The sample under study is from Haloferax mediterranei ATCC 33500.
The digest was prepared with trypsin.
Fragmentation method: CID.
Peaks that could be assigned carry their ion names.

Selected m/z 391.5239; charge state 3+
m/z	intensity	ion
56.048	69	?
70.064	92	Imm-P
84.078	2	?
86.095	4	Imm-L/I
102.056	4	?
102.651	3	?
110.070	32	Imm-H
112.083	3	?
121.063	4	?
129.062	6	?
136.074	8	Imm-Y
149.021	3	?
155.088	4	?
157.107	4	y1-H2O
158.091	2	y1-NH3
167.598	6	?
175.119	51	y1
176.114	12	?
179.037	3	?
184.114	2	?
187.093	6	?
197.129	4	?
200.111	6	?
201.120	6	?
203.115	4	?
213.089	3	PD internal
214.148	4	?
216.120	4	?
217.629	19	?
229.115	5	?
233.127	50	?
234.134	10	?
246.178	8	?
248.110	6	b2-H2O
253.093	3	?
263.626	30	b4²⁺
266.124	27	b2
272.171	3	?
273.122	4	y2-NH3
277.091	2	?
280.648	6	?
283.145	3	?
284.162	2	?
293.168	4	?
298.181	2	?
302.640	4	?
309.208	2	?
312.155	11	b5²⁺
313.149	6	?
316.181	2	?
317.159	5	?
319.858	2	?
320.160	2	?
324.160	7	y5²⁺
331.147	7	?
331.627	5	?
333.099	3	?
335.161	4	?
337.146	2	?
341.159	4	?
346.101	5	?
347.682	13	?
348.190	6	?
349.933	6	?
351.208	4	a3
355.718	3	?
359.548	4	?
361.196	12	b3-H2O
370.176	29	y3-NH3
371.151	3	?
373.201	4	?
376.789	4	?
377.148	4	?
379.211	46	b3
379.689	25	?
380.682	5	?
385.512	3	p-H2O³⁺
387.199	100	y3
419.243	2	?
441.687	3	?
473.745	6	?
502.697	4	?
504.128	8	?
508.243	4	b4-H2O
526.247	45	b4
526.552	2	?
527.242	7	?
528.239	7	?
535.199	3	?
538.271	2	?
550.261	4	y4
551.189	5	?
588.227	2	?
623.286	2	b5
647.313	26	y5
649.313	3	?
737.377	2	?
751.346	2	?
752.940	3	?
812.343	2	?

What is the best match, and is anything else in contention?
HQIM(ox)PYPDR
Probability correct: 0.99
Alternatives: none in contention

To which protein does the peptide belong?
NADH dehydrogenase, subunit CD (Ubiquinone) (nuoCD, I3R386), residues 237 to 245 (other genes whose proteins hold it: 1).